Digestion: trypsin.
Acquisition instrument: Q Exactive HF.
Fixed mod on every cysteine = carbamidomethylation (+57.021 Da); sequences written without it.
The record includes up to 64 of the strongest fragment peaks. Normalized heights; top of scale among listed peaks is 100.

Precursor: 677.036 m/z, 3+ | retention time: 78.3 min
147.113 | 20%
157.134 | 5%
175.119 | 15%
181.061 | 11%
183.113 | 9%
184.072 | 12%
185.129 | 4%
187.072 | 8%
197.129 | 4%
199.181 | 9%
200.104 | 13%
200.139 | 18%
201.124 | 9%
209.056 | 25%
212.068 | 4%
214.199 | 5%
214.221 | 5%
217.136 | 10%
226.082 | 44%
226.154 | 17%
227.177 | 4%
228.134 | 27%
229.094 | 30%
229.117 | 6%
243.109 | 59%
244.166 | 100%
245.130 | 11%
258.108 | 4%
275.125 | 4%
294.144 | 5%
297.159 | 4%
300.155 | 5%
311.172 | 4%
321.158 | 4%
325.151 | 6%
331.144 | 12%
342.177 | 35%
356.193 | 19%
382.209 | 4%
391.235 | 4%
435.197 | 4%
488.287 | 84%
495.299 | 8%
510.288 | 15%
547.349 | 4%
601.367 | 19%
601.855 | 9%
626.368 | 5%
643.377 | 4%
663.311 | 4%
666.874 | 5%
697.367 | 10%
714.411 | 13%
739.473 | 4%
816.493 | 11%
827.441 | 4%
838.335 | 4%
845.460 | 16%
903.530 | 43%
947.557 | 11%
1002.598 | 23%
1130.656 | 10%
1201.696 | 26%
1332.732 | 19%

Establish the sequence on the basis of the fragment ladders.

Precursor record: m/z 677.036 | charge 3+ | neutral mass 2028.086 Da.

y series read C-terminus first; origin at water plus a proton (19.018):
y1 147.113: +128.095 = K
y2 244.166: +97.053 = P
y3 391.235: +147.069 = F
y4 488.287: +97.052 = P
y5 601.367: +113.080 = L/I
y7 816.493: +215.126 = a gap that may be K + S (this step gives no order)
y8 903.530: +87.037 = S
y9 1002.598: +99.068 = V
y10 1130.656: +128.058 = Q
y11 1201.696: +71.040 = A
y12 1332.732: +131.036 = M
Intact peptide (MH+) less the final y ion: 696.36 = a gap that this step does not resolve

b-ion series, N-terminus onward, starting at 1.007 (a proton):
b2 243.109: +242.102 = a gap that may be N + Q (this step gives no order)
b3 356.193: +113.084 = L/I
b(n) 697.367: +341.174 = a gap that this step does not resolve

Combined: (242.102 Da)L(341.174 Da)MAQVS(215.126 Da)LPFPK. These steps give only the mass of each gap. Each L may be isoleucine.

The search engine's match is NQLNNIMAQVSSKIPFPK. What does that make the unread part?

242.102 = NQ (calculated 242.102)
341.174 = NNI (calculated 341.170)
215.126 = SK (calculated 215.127)
The whole peptide comes to 2028.083 Da, against 2028.086 measured.

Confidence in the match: 99%
Marked peaks: 244.166 is y(2), 488.287 is y(4), 243.109 is b(2), 226.082 is b(2)-NH3, 903.530 is y(8), 342.177 is internal LNN, 229.094 is internal NN, 228.134 is internal LN, 1201.696 is y(11), 1002.598 is y(9), 147.113 is y(1), 1332.732 is y(12), 356.193 is b(3), 601.367 is y(5), 200.139 is internal LN-CO, 226.154 is y(2)-H2O, 200.104 is internal AQ, 714.411 is y(13)-H2O++, 331.144 is internal MAQ, 816.493 is y(7), 245.130 is internal IM, 217.136 is internal IM-CO, 697.367 is b(6), 1130.656 is y(10), 666.874 is y(12)++, 391.235 is y(3)